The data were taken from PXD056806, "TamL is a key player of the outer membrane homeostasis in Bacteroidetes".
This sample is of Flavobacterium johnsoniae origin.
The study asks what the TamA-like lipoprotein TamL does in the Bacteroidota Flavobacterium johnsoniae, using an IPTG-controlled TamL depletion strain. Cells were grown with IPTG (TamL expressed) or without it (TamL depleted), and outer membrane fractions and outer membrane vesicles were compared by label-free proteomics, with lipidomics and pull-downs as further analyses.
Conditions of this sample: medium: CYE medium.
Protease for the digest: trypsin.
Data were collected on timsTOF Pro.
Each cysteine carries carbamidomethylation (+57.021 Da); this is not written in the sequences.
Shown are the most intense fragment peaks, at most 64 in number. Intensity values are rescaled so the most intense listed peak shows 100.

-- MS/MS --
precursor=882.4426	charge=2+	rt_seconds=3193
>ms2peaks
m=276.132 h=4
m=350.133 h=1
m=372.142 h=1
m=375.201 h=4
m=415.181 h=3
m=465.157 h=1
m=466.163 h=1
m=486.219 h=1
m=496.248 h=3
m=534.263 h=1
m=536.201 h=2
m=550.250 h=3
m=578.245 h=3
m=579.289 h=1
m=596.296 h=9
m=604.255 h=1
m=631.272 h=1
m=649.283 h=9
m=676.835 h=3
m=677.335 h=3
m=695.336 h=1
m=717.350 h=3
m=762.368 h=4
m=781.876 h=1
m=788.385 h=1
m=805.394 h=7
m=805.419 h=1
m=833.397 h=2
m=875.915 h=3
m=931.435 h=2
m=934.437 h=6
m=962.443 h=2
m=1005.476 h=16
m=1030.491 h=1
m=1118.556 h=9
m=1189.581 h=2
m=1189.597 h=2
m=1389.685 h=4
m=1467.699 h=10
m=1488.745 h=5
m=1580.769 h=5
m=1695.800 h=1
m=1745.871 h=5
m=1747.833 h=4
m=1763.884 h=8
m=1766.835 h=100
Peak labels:
y8: 931.435
y9: 1030.491
y12: 1389.685
y12^2+: 695.336
y13: 1488.745
b2: 276.132
b3: 375.201
b6-NH3: 717.350
Hits: {"QFVPVYVTENM[+15.9949]VGHK": "fairly confident"}
Modified residues: oxidation on M11
Molecular formula: C80H122N20O23S
Error: -0.3 ppm
Cleavages seen: 4 of 14
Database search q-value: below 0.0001
Species: Flavobacterium johnsoniae
Order not shown by the fragments: Q1-F2, P4-Y6, T8-K15